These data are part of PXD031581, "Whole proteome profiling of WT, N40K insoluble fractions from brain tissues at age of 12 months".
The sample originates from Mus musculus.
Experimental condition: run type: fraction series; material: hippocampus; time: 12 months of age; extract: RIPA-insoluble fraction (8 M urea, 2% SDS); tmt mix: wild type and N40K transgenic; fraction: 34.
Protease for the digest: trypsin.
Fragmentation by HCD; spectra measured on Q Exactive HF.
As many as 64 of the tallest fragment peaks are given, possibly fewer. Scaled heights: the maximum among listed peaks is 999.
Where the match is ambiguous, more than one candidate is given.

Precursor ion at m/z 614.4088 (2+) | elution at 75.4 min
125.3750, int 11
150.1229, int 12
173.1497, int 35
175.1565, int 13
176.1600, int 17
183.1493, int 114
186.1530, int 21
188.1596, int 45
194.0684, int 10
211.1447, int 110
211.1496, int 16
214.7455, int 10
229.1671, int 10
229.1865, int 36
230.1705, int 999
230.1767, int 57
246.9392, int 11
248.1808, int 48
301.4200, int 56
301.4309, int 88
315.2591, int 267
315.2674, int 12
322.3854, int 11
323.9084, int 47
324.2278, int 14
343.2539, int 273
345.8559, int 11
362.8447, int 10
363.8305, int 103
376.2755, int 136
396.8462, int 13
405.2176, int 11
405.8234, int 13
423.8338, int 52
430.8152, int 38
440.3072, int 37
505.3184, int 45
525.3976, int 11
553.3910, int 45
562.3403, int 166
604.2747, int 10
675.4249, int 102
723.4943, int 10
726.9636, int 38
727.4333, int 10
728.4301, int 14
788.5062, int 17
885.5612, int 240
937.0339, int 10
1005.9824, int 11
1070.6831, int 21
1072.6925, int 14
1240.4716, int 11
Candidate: (tmt)-LPILGEK(tmt)
Probability correct: 85%
Other contenders: (tmt)-LPLLGEK(tmt) [10%]
Mass alone cannot separate the I and L versions.
Mods: a TMT 6/10/11-plex tag on the N-terminus and a TMT 6/10/11-plex tag on K7
Molecular formula: C52[13C]8H104N10[15N]2O14
Calculated monoisotopic mass: 1226.8004 Da
Precursor mass error: +2.2 ppm
Bond coverage: 6 of 6
Peaks accounted for under the best match:
intact tag: 230.1705
a1: 315.2591
internal PIL: 324.2278
b1: 343.2539
y1: 376.2755
b2: 440.3072
y2: 505.3184
a3: 525.3976
b3: 553.3910
y3: 562.3403
y4: 675.4249
b5: 723.4943
y5: 788.5062
y6: 885.5612